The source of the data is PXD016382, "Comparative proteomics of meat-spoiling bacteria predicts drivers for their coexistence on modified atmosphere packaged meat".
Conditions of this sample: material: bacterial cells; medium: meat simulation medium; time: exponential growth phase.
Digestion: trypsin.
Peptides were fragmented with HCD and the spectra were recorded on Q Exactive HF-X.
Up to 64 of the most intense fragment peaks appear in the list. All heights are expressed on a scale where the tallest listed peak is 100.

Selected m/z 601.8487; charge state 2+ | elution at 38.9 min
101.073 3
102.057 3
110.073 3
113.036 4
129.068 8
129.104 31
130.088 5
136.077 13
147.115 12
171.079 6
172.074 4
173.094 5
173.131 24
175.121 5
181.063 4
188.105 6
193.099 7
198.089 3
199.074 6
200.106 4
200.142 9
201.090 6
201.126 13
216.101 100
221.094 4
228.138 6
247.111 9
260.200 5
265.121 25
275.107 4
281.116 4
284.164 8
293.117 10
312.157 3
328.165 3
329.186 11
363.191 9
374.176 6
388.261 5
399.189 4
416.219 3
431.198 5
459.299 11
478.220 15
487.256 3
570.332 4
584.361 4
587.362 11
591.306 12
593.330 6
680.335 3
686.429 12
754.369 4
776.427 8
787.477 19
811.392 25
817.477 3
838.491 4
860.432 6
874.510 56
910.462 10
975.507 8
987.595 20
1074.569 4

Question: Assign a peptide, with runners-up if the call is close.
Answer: TNISTVQAQLK
Probability: 99%

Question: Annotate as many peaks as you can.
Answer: 101.073 = immonium Q; 129.104 = y1-H2O; 130.088 = y1-NH3; 147.115 = y1; 173.131 = internal IS-CO; 188.105 = a2; 198.089 = b2-H2O; 199.074 = b2-NH3; 200.106 = internal QA; 200.142 = internal NI-CO; 201.126 = internal IS; 216.101 = b2; 228.138 = internal NI; 260.200 = y2; 312.157 = b3-NH3; 328.165 = internal QAQ; 329.186 = b3; 388.261 = y3; 399.189 = b4-NH3; 416.219 = b4; 459.299 = y4; 570.332 = y5-NH3; 587.362 = y5; 593.330 = precursor-NH3^2; 686.429 = y6; 787.477 = y7; 874.510 = y8; 987.595 = y9

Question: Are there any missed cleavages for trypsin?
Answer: None present.